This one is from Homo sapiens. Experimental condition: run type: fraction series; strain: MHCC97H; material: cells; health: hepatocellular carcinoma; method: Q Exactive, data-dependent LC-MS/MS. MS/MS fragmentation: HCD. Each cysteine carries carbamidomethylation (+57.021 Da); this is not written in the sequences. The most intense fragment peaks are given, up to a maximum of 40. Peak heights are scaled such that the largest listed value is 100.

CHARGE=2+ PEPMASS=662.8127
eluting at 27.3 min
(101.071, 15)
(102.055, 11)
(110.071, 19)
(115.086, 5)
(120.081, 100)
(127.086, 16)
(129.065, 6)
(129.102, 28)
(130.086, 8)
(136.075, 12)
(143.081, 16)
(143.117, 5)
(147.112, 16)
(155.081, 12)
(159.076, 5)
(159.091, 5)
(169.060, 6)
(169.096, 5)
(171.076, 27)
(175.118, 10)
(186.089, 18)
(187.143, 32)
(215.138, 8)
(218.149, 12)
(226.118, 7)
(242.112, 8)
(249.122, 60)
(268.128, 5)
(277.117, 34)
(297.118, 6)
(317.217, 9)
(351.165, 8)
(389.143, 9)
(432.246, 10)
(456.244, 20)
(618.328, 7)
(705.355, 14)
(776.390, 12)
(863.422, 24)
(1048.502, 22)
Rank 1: FEGQSASWDVAK (0.99)
Molecular formula: C59H85N15O20 | Intensity explained: 64% | Bonds covered: 9 of 11 | From protein: Receptor-type tyrosine-protein phosphatase kappa (PTPRK, Q15262) | Protein positions: 895-906 | Precursor neutral mass: 1323.611 Da | Stretches of unproven order: F1-E2, G3-Q4
Ions assigned: 101.071 immonium Q, 102.055 immonium E, 120.081 immonium F, 129.102 y(1)-H2O, 130.086 y(1)-NH3, 147.112 y(1), 159.076 internal SA, 159.091 immonium W, 186.089 internal GQ, 218.149 y(2), 249.122 a(2), 277.117 b(2), 317.217 y(3), 389.143 internal SWD, 432.246 y(4), 618.328 y(5), 705.355 y(6), 776.390 y(7), 863.422 y(8), 1048.502 y(10)